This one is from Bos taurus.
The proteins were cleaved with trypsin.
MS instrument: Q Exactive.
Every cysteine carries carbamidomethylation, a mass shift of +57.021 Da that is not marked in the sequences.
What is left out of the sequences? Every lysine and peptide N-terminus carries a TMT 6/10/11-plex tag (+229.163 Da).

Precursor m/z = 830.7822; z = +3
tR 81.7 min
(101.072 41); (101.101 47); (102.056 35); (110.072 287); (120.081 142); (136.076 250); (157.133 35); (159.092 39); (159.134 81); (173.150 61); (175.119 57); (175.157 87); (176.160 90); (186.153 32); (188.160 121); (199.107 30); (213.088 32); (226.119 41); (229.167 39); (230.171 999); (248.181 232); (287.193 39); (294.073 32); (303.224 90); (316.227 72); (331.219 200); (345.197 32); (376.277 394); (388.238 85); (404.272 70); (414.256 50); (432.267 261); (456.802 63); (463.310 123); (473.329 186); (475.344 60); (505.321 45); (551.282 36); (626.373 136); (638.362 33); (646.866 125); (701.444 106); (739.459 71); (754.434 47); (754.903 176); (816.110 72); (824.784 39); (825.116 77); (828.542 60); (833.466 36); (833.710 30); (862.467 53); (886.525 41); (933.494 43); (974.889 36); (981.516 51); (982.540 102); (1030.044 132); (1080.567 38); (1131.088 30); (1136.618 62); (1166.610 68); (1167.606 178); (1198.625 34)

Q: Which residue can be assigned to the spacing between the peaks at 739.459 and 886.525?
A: The gap amounts to 147.066; the matching residue is phenylalanine (F) at residue mass 147.068.

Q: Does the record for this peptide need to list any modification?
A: No modifications to list.

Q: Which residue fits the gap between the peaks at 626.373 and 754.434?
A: It works out to 128.061, which fits glutamine (Q) (residue mass 128.059).

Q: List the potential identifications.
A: {"TTPPQLDTDRSYFLYSK": "confident, 99%"}

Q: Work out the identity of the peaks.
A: 230.171 (intact tag), 376.277 (y1), 432.267 (b2), 136.076 (Y immonium), 331.219 (b1), 754.903 (y10++), 120.081 (F immonium), 626.373 (b4), 1030.044 (y15++), 646.866 (y8++), 463.310 (y2), 982.540 (b7), 303.224 (a1), 825.116 (precursor-H2O+++ iso1), 739.459 (y4), 404.272 (a2), 1136.618 (y7), 981.516 (y14++), 414.256 (b2-H2O), 754.434 (b5), 101.072 (Q immonium), 226.119 (internal PQ), 886.525 (y5), 824.784 (precursor-H2O+++), 1080.567 (y16++), 551.282 (internal PPQLD), 1198.625 (b9), 199.107 (internal TP)

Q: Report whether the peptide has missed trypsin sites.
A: 1, C-terminal to R10.

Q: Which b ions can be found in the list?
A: b1, b2, b4, b5, b7 and b9.

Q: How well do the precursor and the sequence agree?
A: Error in ppm: +1.6 (calculated m/z 830.7809).

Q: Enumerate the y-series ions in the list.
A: y1, y2, y4, y5, y7, y8, y10, y14, y15 and y16.